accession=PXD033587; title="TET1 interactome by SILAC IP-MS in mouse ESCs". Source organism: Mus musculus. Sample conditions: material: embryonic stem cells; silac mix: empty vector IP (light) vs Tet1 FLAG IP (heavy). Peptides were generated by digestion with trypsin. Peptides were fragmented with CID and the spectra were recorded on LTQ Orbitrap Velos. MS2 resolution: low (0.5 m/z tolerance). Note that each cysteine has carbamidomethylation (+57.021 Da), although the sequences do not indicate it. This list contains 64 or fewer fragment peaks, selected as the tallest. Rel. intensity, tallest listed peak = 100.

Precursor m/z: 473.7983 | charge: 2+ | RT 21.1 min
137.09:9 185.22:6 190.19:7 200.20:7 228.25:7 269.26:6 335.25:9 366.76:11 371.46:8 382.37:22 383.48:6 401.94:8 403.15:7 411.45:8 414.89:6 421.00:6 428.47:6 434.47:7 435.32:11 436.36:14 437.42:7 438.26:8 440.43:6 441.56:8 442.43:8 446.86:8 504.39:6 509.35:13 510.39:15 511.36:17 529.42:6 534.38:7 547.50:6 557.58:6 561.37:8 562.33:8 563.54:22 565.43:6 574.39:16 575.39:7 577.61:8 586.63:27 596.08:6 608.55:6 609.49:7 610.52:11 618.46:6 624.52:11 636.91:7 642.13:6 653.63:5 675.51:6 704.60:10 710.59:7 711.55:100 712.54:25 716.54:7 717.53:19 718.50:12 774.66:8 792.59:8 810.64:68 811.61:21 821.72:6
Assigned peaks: {"y3": 269.26, "y4": 382.37, "y4 13C": 383.48, "b4": 436.36, "y5": 511.36, "b5-H2O": 547.50, "b5": 565.43, "y6": 624.52, "y7": 711.55, "y7 13C": 712.54, "b7-H2O": 717.53, "b8-H2O": 774.66, "b8": 792.59, "y8": 810.64, "y8 13C": 811.61}
Matches:
1. K[Label:13C(6)15N(2)]VSLELGGK[Label:13C(6)15N(2)] (99%)
Mods: a heavy SILAC label on K1 and a heavy SILAC label on K9
Formula: C29[13C]12H75N7[15N]4O13
Intensity explained: 44%
Cleavages seen: 7 of 8
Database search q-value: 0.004
Observed mass: 945.582 Da
Stretches of unproven order: none